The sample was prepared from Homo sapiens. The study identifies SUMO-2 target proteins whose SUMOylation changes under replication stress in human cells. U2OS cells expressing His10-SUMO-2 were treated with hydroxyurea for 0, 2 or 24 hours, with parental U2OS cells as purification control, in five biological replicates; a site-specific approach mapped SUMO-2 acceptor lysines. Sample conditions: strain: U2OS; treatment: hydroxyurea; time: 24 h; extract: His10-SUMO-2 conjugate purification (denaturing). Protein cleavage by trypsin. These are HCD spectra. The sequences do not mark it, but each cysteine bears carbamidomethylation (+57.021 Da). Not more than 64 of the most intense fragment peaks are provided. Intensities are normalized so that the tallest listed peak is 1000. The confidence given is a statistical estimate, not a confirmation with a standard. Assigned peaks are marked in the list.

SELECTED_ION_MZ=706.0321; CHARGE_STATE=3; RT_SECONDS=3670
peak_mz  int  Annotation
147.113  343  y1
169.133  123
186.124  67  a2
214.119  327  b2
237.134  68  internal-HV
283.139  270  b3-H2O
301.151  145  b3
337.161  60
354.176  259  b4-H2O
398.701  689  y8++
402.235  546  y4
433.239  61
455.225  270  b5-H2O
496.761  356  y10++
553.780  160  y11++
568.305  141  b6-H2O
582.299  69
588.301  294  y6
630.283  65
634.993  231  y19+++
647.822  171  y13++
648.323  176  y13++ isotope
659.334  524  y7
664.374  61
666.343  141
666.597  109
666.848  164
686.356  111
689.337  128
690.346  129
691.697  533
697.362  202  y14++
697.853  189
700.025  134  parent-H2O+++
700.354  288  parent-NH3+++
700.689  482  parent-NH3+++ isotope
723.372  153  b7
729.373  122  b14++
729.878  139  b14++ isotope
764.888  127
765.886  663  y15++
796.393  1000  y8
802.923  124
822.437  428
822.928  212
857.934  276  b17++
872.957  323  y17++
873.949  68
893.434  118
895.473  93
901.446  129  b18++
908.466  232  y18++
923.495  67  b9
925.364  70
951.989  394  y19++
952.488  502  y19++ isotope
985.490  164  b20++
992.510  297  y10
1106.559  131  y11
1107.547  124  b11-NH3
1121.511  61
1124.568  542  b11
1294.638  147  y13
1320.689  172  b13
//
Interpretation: (carb)-GISATLHVTSNPVHAADSPAK, probability 0.99
Modifications: carbamylation on the N-terminus | Monoisotopic mass: 2115.0709 Da | Precursor mass error: +1.7 ppm | Matched intensity: 78% | Cleavages seen: 15 of 20 | Protein match: Nuclear factor related to kappa-B-binding protein (NFRKB, Q6P4R8) | Organism: Homo sapiens | Residues the ladder does not order: G1-I2, T5-L6, P12-V13, A16-D17, P19-A20